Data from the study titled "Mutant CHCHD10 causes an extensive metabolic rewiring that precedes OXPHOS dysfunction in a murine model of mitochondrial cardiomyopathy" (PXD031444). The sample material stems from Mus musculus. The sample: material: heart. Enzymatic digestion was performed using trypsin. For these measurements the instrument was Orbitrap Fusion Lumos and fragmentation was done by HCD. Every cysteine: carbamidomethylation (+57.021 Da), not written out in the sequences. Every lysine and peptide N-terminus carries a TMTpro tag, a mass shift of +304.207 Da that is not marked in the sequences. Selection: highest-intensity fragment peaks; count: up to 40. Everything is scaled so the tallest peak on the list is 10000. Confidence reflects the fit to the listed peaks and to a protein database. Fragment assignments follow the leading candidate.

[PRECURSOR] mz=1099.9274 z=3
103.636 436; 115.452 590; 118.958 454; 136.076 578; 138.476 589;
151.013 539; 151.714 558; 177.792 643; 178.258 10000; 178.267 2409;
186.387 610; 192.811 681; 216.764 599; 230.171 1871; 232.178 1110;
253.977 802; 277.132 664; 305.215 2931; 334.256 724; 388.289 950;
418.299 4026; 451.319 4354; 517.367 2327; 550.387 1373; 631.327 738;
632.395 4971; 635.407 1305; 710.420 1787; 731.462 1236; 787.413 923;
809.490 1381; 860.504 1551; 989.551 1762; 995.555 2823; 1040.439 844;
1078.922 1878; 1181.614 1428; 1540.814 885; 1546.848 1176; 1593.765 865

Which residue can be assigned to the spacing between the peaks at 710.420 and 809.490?
The spacing comes out at 99.070. That corresponds to valine (V), residue mass 99.068.

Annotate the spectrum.
y1 +K (451.319), y2 +V (550.387), y3 +C (710.420), y4 +V (809.490), y6 +GE (995.555), y8 +GE (1181.614), b1 +L (418.299), b2 +V (517.367), b3 +D (632.395), b4 +V (731.462), b5 +E (860.504), b6 +E (989.551), imm. Y (136.076), intact tag (305.215)

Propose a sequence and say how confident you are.
LVDVEEM[Oxidation]NYLASKGEGEVCVK (0.99)

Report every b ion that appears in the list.
b1, b2, b3, b4, b5 and b6.

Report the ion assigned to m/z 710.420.
At m/z 710.420 the ion is y3, which denotes the last 3 residues (CVK), charge 1+.

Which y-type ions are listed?
y1, y2, y3, y4, y6 and y8.